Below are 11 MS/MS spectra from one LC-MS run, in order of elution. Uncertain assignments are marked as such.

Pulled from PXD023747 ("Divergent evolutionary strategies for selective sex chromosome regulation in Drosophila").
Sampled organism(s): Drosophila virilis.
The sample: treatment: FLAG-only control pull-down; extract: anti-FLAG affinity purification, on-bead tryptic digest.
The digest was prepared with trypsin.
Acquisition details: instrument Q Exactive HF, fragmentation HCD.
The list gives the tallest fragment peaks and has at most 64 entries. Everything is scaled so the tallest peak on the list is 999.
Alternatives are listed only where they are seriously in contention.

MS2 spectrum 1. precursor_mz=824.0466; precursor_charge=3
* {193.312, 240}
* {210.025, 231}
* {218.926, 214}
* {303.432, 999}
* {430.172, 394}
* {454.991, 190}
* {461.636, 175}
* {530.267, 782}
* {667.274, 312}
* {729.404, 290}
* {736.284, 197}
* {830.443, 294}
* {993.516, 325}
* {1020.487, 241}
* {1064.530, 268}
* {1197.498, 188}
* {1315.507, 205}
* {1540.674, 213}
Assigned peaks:
| m/z | ion |
|---|---|
| 530.267 | y5 |
| 729.404 | y7 +AK |
| 830.443 | y8 +T |
| 993.516 | y9 +Y |
| 1064.530 | y10 +A |
| 430.172 | b3 +EYH |
| 667.274 | b12(2+) |
Proposed sequence: EYHPHSSSSSYAAAYTAKPSNGR selected as M+2 - 0.90

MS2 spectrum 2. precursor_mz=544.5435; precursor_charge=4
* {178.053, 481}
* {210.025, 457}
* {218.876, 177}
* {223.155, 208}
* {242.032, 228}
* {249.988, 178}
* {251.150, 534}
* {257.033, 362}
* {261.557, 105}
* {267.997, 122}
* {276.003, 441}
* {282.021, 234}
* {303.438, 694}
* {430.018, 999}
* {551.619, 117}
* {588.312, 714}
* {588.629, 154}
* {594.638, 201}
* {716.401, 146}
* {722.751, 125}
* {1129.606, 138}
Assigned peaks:
| m/z | ion |
|---|---|
| 588.312 | y5 |
| 716.401 | y6 +K |
| 1129.606 | y10 |
| 251.150 | b2 +HL |
| 223.155 | a2 |
Proposed sequence: HLITSLQNHN(deam)GQLKGEVQR selected as M+2 - 0.55; or other - 0.45

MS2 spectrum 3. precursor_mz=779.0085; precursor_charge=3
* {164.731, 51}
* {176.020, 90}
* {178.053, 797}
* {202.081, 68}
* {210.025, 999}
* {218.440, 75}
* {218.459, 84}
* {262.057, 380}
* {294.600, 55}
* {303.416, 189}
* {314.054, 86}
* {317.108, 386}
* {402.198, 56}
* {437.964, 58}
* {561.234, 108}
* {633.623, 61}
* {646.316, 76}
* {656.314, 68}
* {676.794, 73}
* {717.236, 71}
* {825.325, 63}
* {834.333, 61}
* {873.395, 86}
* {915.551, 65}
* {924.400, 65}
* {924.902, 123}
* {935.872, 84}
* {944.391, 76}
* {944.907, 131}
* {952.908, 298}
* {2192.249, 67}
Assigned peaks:
| m/z | ion |
|---|---|
| 873.395 | y7 |
| 676.794 | y11(2+) |
| 924.400 | y15(2+) |
| 952.908 | y16(2+) +G |
| 202.081 | b3 +SGG |
| 317.108 | b4 +D |
| 944.391 | y16-17(2+) |
| 924.902 | y15(2+) 13C |
Proposed sequence: SGGDIGFSNFNNNHNNNNNQR selected as M+1 - 0.90

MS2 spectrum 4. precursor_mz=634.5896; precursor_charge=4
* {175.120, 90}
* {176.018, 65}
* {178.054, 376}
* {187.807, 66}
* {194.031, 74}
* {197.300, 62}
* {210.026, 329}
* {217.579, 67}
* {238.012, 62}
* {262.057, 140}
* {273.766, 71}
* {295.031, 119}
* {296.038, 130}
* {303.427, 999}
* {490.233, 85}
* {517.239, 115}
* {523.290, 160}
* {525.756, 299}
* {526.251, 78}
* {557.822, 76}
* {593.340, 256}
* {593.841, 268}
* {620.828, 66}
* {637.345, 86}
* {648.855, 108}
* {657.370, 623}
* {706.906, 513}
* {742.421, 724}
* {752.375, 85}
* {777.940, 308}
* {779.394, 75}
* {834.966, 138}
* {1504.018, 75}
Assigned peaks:
| m/z | ion |
|---|---|
| 175.120 | y1 +R |
| 557.822 | y10(2+) |
| 593.340 | y11(2+) +A |
| 657.370 | y12(2+) +Q |
| 706.906 | y13(2+) +V |
| 742.421 | y14(2+) +A |
| 777.940 | y15(2+) +A |
| 834.966 | y16(2+) +N |
| 523.290 | b6 |
| 648.855 | y12-17(2+) |
| 593.841 | y11(2+) 13C |
Proposed sequence: PPASAVNNNNAAVQAAAAERAEKLR selected as M+2 - 0.90

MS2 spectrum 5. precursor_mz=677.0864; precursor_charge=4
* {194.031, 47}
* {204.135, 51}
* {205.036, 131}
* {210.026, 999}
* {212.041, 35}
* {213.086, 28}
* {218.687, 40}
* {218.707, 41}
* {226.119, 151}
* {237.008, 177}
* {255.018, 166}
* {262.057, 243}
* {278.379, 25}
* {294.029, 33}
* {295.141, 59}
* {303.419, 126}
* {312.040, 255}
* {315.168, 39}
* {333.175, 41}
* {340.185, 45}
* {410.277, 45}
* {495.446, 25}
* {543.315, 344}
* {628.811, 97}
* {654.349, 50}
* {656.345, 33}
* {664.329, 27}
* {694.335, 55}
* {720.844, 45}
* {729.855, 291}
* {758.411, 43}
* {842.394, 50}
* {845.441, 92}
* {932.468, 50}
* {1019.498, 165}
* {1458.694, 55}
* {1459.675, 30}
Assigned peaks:
| m/z | ion |
|---|---|
| 204.135 | y2 +GK |
| 333.175 | y3 +E |
| 543.315 | y5 +PL |
| 758.411 | y7 +SQ |
| 845.441 | y8 +S |
| 932.468 | y9 +S |
| 1019.498 | y10 +S |
| 410.277 | b4 |
| 628.811 | b11(2+) |
| 694.335 | b12(2+) +M |
| 1458.694 | b13 +A |
| 729.855 | b13(2+) |
| 842.394 | b15(2+) +PQ |
| 315.168 | y3-18 |
| 720.844 | b13-18(2+) |
| 340.185 | int PLE |
Proposed sequence: KPAIFDKDEPDMAPQSSSSQPLEGK selected as M+3 - 0.90

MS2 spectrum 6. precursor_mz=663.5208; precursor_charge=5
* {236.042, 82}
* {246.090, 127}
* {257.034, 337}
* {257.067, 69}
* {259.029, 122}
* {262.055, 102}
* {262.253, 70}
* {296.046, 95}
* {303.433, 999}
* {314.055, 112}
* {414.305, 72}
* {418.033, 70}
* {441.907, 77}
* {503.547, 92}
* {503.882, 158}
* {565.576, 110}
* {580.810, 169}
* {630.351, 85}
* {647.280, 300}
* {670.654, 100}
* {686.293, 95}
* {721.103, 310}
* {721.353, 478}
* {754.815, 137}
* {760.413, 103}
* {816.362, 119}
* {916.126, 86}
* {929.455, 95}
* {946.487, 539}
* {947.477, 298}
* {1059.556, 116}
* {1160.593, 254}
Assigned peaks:
| m/z | ion |
|---|---|
| 760.413 | y6 |
| 946.487 | y8 +GE |
| 1059.556 | y9 +I |
| 1160.593 | y10 +T |
| 580.810 | y10(2+) |
| 630.351 | y11(2+) +V |
| 246.090 | b2 +NM |
| 647.280 | b17(3+) |
| 929.455 | y8-17 |
Proposed sequence: NMSVHC(cam)SPAFRDVEHGDIVTIGEC(cam)RPLSK selected as M+2 - 0.90

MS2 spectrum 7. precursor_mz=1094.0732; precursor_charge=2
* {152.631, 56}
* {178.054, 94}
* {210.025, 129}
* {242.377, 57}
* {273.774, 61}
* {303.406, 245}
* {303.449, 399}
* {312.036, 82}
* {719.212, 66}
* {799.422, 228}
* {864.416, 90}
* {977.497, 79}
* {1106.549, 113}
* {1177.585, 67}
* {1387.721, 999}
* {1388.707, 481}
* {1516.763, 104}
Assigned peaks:
| m/z | ion |
|---|---|
| 864.416 | y9 |
| 977.497 | y10 +L |
| 1106.549 | y11 +E |
| 1177.585 | y12 +A |
| 1387.721 | y14 +PI |
| 1516.763 | y15 +E |
| 799.422 | b7 |
Proposed sequence: LKAEDLEPIAELSGSSNLGSR selected as M+1 - 0.90

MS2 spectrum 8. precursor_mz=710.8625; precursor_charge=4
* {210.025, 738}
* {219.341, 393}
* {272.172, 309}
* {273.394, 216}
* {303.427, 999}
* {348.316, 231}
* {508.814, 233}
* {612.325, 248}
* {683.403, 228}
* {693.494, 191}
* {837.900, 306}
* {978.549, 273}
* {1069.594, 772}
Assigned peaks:
| m/z | ion |
|---|---|
| 272.172 | y2 +PR |
| 1069.594 | y9 |
| 837.900 | y14(2+) |
| 612.325 | b5 |
| 978.549 | b9 |
Proposed sequence: NRIPMVPIGWGEMQC(cam)PQTTIKEPR selected as M+2 - 0.60; or other - 0.40

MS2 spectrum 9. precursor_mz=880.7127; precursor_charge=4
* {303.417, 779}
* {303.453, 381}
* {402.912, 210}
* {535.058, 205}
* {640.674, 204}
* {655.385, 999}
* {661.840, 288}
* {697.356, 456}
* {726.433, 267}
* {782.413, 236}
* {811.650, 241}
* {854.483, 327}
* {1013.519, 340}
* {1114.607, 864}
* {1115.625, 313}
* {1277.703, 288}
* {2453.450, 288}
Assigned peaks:
| m/z | ion |
|---|---|
| 655.385 | y7 |
| 726.433 | y8 +A |
| 854.483 | y9 +Q |
| 1277.703 | y12 +YFL |
| 1013.519 | y20(2+) |
| 661.840 | b11(2+) |
| 697.356 | b12(2+) +A |
| 782.413 | b14(2+) +VA |
Proposed sequence: KYAHELIMQHAAVAVGADPTHYFLQAPGAVVGR selected as M+2 - 0.90

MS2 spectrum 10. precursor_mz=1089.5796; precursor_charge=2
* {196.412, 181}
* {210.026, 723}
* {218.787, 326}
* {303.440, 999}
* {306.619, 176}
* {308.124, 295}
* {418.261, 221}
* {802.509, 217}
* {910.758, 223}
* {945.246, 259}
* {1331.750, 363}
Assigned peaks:
| m/z | ion |
|---|---|
| 418.261 | y4 |
| 802.509 | y8 |
| 1331.750 | y13 |
| 308.124 | b3 +SGY |
Proposed sequence: SGYLGPEAASSNQLLTAVTVAK selected as M+1 - 0.60; or other - 0.40

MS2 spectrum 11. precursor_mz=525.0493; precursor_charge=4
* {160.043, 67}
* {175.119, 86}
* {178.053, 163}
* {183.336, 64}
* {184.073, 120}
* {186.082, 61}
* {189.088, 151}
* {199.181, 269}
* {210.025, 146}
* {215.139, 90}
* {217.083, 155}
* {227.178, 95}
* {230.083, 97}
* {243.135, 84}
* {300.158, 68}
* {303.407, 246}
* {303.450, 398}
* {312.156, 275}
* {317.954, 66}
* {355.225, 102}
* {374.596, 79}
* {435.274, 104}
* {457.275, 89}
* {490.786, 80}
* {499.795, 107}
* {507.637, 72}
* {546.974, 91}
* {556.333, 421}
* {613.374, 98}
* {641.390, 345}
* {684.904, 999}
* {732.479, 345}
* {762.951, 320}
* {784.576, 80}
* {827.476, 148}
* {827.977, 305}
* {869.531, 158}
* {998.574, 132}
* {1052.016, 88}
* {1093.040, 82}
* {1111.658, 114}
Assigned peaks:
| m/z | ion |
|---|---|
| 175.119 | y1 +R |
| 732.479 | y6 |
| 869.531 | y7 +H |
| 435.274 | y7(2+) |
| 998.574 | y8 +E |
| 499.795 | y8(2+) |
| 1111.658 | y9 +L |
| 556.333 | y9(2+) |
| 641.390 | y11(2+) +GI |
| 684.904 | y12(2+) +S |
| 762.951 | y14(2+) +GV |
| 827.476 | y15(2+) +E |
| 217.083 | b2 +DT |
| 490.786 | y8-18(2+) |
| 312.156 | b3-18 |
| 189.088 | a2 |
| 199.181 | int LL-28 |
| 215.139 | int TL |
| 227.178 | int LL |
| 243.135 | int LE |
| 300.158 | int LEG |
| 827.977 | y15(2+) 13C |
Proposed sequence: DTLLEGVSGILEHSLTKKR selected as M+1 - 0.99